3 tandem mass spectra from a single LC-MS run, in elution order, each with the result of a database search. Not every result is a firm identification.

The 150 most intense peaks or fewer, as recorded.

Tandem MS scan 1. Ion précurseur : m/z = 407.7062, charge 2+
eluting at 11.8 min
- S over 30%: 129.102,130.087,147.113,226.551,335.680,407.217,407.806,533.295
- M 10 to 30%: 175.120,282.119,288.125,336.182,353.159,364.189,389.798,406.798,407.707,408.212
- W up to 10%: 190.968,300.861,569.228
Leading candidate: SGHAESVK, probability 0.98
Elemental formula: C33H55N11O13; Backbone bonds with an ion: 6 of 7
What each peak is:
  129.102 y1-H2O
  147.113 y1
  335.680 y6^2+
  130.087 y1-NH3
  533.295 y5
  407.707 p^2+
  336.182 y6^2+ 13C
  364.189 y7^2+
  353.159 b4
  282.119 b3
  569.228 b6

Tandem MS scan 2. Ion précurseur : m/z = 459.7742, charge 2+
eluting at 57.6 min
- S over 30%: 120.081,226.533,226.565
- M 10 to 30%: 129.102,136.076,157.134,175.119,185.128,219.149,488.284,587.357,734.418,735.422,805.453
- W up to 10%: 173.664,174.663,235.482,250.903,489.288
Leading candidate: LAFVEAIR, probability 0.95
Elemental formula: C43H71N11O11; Backbone bonds with an ion: 5 of 7
What each peak is:
  120.081 F immonium
  734.418 y6
  488.284 y4
  157.134 a2
  735.422 y6 13C
  185.128 b2
  805.453 y7
  587.357 y5
  175.119 y1
  489.288 y4 13C

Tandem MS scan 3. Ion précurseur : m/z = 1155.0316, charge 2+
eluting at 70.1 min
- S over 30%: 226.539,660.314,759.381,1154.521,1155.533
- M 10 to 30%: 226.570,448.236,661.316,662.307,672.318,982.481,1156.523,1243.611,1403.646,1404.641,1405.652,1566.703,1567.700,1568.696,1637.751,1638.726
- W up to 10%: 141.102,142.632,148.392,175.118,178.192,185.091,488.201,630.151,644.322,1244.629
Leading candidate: no peptide assigned

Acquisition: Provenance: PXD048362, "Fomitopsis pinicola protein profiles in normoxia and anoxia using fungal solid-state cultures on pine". Source species: Fomitopsis pinicola. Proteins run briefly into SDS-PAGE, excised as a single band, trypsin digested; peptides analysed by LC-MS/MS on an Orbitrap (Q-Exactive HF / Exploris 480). The digesting enzyme was trypsin. For these measurements the instrument was Orbitrap Exploris 480.